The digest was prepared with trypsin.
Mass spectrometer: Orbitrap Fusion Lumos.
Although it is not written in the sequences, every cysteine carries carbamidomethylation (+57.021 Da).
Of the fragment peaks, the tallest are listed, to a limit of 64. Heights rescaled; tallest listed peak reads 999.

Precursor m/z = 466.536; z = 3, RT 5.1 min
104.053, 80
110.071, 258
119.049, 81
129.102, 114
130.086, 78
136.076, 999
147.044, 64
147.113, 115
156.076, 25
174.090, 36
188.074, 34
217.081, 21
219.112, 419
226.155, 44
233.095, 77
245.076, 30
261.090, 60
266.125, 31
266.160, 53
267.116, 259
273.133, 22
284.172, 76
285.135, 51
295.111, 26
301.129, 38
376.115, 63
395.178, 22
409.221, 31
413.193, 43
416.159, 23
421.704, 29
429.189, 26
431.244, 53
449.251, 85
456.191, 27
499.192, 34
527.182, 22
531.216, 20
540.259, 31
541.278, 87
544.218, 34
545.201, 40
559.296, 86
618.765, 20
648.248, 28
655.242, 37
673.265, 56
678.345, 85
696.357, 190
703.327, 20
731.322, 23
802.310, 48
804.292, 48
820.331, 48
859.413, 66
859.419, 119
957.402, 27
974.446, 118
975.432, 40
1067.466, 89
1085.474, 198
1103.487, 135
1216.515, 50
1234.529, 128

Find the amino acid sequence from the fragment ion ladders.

The precursor ion (m/z 466.536, charge 3+) has a neutral mass of 1396.586 Da.

y series, read from the C-terminus, beginning at water plus a proton (19.018):
y1 147.113: +128.095 = K
y2 284.172: +137.059 = H
y3 431.244: +147.072 = F
y4 559.296: +128.052 = Q
y5 696.357: +137.061 = H
y6 859.419: +163.062 = Y
y7 974.446: +115.027 = D
y8 1103.487: +129.041 = E
y9 1234.529: +131.042 = M
Last y ion to whole peptide (MH+): 163.06 = Y

The match is the peptide YMEDYHQFHK. Its calculated mass is 1396.587 Da.

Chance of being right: 99%
Matched peaks: {"Y immonium": 136.076, "a2": 267.116, "H immonium": 110.071, "y8-18": 1085.474, "y5": 696.357, "y8": 1103.487, "y9": 1234.529, "y6": 859.419, "y7": 974.446, "y1": 147.113, "y1-18": 129.102, "y4": 559.296, "M immonium": 104.053, "y1-17": 130.086, "int ME-28": 233.095, "y2": 284.172, "int MED": 376.115, "int ME": 261.090, "y3": 431.244, "y2-18": 266.160, "int FH": 285.135, "y9-18": 1216.515, "int HQF": 413.193, "int EDYH": 545.201, "int YH": 301.129, "int HQ": 266.125, "int ED": 245.076, "y6-17^2": 421.704, "int YHQ": 429.189, "b2": 295.111, "int YH-28": 273.133, "int ED-28": 217.081}